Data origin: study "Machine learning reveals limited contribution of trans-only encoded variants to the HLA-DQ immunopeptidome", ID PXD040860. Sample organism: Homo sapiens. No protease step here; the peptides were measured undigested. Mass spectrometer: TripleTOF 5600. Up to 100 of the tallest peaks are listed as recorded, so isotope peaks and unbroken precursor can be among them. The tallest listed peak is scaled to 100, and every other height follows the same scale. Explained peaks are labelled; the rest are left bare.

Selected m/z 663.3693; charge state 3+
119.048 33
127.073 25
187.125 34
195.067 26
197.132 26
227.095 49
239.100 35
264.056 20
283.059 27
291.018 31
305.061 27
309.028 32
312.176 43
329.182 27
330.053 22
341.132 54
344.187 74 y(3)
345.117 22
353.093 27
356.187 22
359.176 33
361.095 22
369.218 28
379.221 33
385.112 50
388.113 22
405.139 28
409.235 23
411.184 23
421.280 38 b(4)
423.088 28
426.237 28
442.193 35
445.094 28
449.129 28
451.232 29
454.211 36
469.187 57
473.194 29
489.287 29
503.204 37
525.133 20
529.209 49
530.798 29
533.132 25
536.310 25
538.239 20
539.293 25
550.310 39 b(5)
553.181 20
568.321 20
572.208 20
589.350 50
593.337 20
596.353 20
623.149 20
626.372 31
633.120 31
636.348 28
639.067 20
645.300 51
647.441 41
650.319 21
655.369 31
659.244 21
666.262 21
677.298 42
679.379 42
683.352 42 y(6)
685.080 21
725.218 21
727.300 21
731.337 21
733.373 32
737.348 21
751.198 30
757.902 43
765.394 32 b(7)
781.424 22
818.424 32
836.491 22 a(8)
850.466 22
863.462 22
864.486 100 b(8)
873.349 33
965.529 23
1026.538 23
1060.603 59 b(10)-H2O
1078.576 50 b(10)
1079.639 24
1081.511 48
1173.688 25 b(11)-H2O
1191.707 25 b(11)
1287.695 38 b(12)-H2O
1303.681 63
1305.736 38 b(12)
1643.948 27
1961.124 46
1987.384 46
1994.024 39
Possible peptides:
* LPIPESQVITINPELPVE (confidence 0.90)
Chemical formula: C91H150N20O29
Share of listed intensity explained: 18%
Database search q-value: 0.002
Organism: Homo sapiens
Residues the ladder does not order: L1-P4, S6-Q7, I9-T10, P13-L15, P16-E18